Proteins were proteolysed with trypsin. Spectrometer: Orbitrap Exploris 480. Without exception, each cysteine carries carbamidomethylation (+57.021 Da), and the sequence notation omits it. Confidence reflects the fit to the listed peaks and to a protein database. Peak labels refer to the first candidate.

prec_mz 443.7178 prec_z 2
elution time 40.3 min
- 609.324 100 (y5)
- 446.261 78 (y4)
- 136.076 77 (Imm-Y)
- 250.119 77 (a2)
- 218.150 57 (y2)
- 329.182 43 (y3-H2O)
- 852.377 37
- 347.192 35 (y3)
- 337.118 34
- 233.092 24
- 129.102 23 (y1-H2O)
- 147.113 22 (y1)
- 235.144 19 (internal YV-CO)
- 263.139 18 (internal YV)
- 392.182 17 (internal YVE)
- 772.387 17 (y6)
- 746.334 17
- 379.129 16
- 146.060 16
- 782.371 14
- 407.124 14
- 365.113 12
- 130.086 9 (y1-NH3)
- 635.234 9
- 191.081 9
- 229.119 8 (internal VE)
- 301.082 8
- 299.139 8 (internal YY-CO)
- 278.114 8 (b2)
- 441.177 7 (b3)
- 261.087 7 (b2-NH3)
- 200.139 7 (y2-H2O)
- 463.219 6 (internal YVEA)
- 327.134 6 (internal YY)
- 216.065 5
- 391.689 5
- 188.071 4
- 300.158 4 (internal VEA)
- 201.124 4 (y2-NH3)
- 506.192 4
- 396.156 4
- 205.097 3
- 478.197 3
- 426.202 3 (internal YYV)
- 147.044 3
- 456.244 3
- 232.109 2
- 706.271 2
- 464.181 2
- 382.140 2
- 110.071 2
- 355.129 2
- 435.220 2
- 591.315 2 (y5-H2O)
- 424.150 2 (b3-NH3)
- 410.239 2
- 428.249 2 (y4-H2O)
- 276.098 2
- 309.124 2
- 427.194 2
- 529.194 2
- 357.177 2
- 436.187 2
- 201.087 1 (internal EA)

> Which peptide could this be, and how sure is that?
NYYVEAK
How sure: 99%
Also possible: nothing close